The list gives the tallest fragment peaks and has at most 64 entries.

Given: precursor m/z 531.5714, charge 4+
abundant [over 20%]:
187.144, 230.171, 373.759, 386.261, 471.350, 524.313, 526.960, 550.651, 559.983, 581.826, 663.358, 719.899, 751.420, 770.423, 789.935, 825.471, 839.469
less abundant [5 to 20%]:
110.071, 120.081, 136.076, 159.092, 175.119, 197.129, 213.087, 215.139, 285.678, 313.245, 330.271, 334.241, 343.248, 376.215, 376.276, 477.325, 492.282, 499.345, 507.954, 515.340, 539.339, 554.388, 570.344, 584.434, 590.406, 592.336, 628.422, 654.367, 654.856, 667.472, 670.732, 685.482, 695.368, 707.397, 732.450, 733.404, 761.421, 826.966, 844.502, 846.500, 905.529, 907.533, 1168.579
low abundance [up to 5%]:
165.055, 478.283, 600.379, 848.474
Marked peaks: {"136.076": "immonium Y", "159.092": "immonium W", "187.144": "LT-CO internal", "197.129": "LT-H2O internal", "215.139": "LT internal", "230.171": "tag ion", "334.241": "b_4-H2O++", "343.248": "b_4++", "373.759": "y_4++", "376.276": "y_1", "471.350": "b_2", "477.325": "y_2", "524.313": "y_6++", "581.826": "y_7++", "584.434": "b_3", "590.406": "y_3", "663.358": "y_8++", "667.472": "b_4-H2O", "670.732": "y_12+++", "685.482": "b_4", "719.899": "y_9++", "761.421": "y_10-H2O++", "770.423": "y_10++", "826.966": "y_11++"}
Interpretation: IK[TMT6plex]LTIYDWDRLTK[TMT6plex]
Reliability: high
Modified residues: a TMT 6/10/11-plex tag on K2 and a TMT 6/10/11-plex tag on K13 | Mass error: +0.4 ppm | Explained intensity: 50% | Bond coverage: 11 of 12 | Source protein: Myoferlin (MYOF, Q9NZM1) | Location: 438-450 | Species: Homo sapiens

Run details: Taxonomy: Homo sapiens. Experimental condition: material: cultured cells. Digestion enzyme: trypsin. Precursors were fragmented using HCD; instrument: Orbitrap Fusion Lumos.